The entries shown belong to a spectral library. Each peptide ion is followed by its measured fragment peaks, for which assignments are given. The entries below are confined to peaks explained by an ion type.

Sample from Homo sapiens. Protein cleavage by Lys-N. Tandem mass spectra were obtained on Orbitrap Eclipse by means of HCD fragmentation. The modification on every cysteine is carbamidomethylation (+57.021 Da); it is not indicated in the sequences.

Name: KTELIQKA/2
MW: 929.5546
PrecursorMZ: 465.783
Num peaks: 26
201.122 111 y2-NH3
212.137 75 b2-H2O
213.122 231 b2-NH3
218.149 697 y2
230.148 78 b2
328.197 143 y3-H2O
329.179 272 y3-NH3
344.180 358 internal TEL
346.208 269 y3
359.190 68 b3
454.264 65 b4-H2O
455.249 190 b4-NH3
456.772 93 parent-H2O^2
457.262 999 internal TELI
459.290 157 y4
472.273 304 b4
557.362 188 a5
567.346 138 b5-H2O
572.373 162 y5
585.357 400 b5
683.408 67 y6-H2O
684.389 84 y6-NH3
695.406 156 b6-H2O
701.416 230 y6
713.415 282 b6
785.442 235 y7-NH3
Confidence: confident, 99%